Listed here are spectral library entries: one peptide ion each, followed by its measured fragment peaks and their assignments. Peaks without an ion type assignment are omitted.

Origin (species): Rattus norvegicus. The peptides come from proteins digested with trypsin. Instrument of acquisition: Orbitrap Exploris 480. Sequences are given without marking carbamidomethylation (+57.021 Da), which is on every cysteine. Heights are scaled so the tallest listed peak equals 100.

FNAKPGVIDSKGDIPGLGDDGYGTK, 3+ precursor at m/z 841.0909
120.081,26 immonium F | 129.102,84 y1-H2O | 136.076,10 immonium Y | 147.113,11 y1 | 155.081,9 int PG | 186.087,12 int NA | 200.139,28 int AK | 216.134,6 int SK | 254.150,13 int PGV | 262.119,40 b2 |
305.182,7 y3 | 333.156,21 b3 | 367.233,4 int PGVI | 440.214,5 int PGLGD | 444.220,5 b4-NH3 | 482.261,11 int PGVID | 525.267,17 y5 | 555.239,5 int PGLGDD | 640.294,9 y6 | 714.393,5 b7 |
812.343,15 y8 | 925.424,6 y9 | 942.505,6 b9 | 982.440,10 y10 | 1079.500,100 y11 | 1192.585,13 y12 | 1329.679,15 b13 | 1364.632,12 y14 | 1414.766,7 a14 | 1442.757,7 b14 |
1579.766,7 y16 | 2061.015,23 y21
Confidence in the match: very high, 99%

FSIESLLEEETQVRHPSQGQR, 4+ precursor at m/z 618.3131
120.081,100 immonium F | 173.129,32 int SI-CO | 175.119,15 y1 | 199.072,5 int ES-H2O | 199.181,10 int LL-CO | 201.124,20 int SI | 207.113,20 a2 | 215.139,11 int IE-CO | 217.082,4 int ES | 227.175,17 int LL |
235.108,22 b2 | 243.134,19 int IE | 483.258,3 y8++ | 672.343,12 y6 | 809.395,4 y7 | 1064.571,4 y9 | 1192.627,4 y10 | 1293.676,13 y11 | 1422.721,10 y12 | 1551.763,26 y13 |
1680.806,42 y14 | 1793.891,40 y15 | 1906.982,12 y16 | 1994.006,17 y17 | 2123.050,12 y18
Confidence in the match: very high, 99%

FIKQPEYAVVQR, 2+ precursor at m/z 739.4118
120.081,14 immonium F | 175.119,15 y1 | 233.165,15 a2 | 261.160,4 b2 | 517.313,17 b4 | 536.283,5 y9-H2O++ | 572.351,4 y5 | 609.336,4 y10++ | 735.414,7 y6 | 961.510,100 y8 |
1089.568,20 y9 | 1217.663,11 y10
Confidence in the match: very high, 99%